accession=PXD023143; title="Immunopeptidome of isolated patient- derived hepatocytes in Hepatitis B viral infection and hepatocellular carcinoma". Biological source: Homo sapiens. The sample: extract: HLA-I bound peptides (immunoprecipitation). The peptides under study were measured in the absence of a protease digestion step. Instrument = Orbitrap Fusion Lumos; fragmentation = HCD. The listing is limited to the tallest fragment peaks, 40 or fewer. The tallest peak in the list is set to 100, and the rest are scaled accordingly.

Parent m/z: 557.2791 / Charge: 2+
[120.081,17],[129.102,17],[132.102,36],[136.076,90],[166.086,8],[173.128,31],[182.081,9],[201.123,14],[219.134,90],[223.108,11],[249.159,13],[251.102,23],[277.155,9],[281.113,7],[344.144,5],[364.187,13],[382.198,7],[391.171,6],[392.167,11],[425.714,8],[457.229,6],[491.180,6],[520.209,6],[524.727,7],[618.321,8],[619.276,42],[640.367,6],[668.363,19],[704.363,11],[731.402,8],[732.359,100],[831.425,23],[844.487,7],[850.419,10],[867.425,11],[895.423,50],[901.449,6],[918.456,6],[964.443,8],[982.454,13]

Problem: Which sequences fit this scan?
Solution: KM(ox)DEVLYSI
Estimated confidence: 99%

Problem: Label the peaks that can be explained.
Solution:
* 132.102 = y1
* 136.076 = immonium Y
* 201.123 = y2-H2O
* 219.134 = y2
* 223.108 = internal YS-CO
* 249.159 = internal LY-CO
* 251.102 = internal YS
* 277.155 = internal LY
* 344.144 = internal DEV
* 364.187 = y3-H2O
* 382.198 = y3
* 457.229 = internal DEVL
* 491.180 = internal M(ox)DEV
* 520.209 = b4
* 619.276 = b5
* 668.363 = b6-CH4SO
* 704.363 = a6
* 732.359 = b6
* 831.425 = b7-CH4SO
* 867.425 = a7
* 895.423 = b7
* 918.456 = b8-CH4SO
* 964.443 = b8-H2O
* 982.454 = b8

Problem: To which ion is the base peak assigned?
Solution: m/z 732.359 is identified as b6, representing the first 6 residues (KMDEVL), charge 1+.

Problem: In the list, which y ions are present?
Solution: y1, y2 and y3.

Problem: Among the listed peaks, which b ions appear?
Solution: b4, b5, b6, b7 and b8.

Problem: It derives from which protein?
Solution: Thioredoxin-like protein 4A (TXNL4A, P83876), residues 40 to 48.